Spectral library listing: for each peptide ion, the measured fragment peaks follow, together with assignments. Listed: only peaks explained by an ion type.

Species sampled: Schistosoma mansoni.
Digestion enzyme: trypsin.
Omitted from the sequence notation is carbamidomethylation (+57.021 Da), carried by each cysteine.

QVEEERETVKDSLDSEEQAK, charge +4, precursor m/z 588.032
175.071 7 int(DS-CO)
189.087 4 int(SE-CO)
200.140 19 a2
201.123 8 y2-NH3
203.066 6 int(DS)
210.124 9 b2-H2O
211.107 12 b2-NH3
217.082 6 int(SE)
218.150 20 y2
240.098 6 int(EQ-H2O)
241.081 9 int(EE-H2O)
244.129 4 int(KD)
258.108 6 int(EQ)
259.092 9 int(EE)
328.198 7 y3-H2O
329.182 12 a3
331.161 4 int(KDS)
339.166 3 b3-H2O
340.151 4 b3-NH3
346.208 13 y3
444.245 7 int(TVKD)
457.241 17 y4-H2O
468.209 6 b4-H2O
475.251 32 y4
544.235 3 int(EEER)
586.282 8 y5-H2O
604.294 28 y5
663.818 5 b11-NH3^2
691.326 68 y6
707.329 5 b12-NH3^2
788.341 13 y7-H2O
806.354 100 y7
919.439 18 y8
984.428 14 b8-NH3
1006.468 17 y9
1082.506 4 b9-H2O
1083.500 33 b9-NH3
1100.514 15 b9
1103.484 3 y10-H2O
1121.495 29 y10
ID confidence: 99%